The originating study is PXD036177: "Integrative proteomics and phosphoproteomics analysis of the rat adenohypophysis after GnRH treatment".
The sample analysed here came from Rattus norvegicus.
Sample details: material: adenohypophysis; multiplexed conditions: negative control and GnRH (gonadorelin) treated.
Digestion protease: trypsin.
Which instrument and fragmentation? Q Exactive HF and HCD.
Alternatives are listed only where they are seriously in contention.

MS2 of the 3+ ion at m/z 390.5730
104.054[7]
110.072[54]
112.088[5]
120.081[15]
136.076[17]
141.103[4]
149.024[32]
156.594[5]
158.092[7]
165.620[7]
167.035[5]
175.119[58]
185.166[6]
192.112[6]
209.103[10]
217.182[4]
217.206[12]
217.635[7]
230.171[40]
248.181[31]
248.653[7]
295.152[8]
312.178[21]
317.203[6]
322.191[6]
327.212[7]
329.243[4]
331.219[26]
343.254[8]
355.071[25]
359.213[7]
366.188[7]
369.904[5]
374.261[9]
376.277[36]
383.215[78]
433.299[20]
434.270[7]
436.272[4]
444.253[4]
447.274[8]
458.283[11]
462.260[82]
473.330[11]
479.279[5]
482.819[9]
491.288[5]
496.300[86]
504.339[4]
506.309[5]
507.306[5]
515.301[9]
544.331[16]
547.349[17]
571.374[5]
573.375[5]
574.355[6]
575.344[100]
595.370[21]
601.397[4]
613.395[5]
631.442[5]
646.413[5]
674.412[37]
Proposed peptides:
* (tmt)-TMLVIAHR | 0.99
Chemical formula: C49[13C]4H93N14[15N]O12S
Calculated monoisotopic mass: 1168.6953 Da
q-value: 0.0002
Precursor neutral mass: 1168.697 Da
Order taken from the database: none
Annotation: 104.054 M immonium | 110.072 H immonium | 112.088 R-NH3 immonium | 156.594 y2++ | 158.092 y1-NH3+ | 175.119 y1+ | 192.112 y3++ | 209.103 internal AH | 230.171 tag ion | 248.653 y4++ | 295.152 y2-NH3+ | 312.178 y2+ | 331.219 b1+ | 366.188 y3-NH3+ | 383.215 y3+ | 444.253 b2-H2O+ | 462.260 b2+ | 479.279 y4-NH3+ | 496.300 y4+ | 547.349 a3+ | 575.344 b3+ | 595.370 y5+ | 646.413 a4+ | 674.412 b4+